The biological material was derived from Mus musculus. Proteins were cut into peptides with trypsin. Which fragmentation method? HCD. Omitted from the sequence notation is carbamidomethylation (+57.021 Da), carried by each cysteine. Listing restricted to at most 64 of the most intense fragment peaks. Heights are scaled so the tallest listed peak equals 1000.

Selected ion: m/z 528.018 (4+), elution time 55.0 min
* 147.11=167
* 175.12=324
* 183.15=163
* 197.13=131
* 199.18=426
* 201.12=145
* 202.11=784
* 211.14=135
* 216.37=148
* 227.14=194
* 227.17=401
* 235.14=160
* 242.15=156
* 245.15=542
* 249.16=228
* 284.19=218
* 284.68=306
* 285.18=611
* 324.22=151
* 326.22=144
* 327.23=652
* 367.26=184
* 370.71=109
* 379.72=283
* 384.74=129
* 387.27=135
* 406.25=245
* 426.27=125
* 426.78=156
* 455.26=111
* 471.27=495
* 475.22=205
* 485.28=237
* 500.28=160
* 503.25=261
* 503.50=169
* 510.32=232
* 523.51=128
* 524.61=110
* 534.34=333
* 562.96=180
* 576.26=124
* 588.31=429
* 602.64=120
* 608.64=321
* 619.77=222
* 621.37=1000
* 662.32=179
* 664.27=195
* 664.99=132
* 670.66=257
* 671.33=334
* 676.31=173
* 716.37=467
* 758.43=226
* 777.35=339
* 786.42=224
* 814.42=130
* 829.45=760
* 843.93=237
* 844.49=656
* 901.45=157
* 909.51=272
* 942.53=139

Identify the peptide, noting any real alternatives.
VGEHN(+0.98)GGRDLDSLHSFVLR
ID confidence: fairly confident, 95%
Alternative assignments: none close

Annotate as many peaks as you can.
175.12 y1+ | 370.71 y6-H2O++ | 379.72 y6++ | 387.27 y3+ | 503.25 y18++++ | 503.50 y18++++ M+1 | 523.51 p-H2O++++ | 524.61 y14+++ | 534.34 y4+ | 562.96 y15+++ | 576.26 b11++ | 608.64 y16+++ | 619.77 b12++ | 621.37 y5+ | 670.66 y18+++ | 676.31 b13++ | 758.43 y6+ | 786.42 y14++ | 843.93 y15++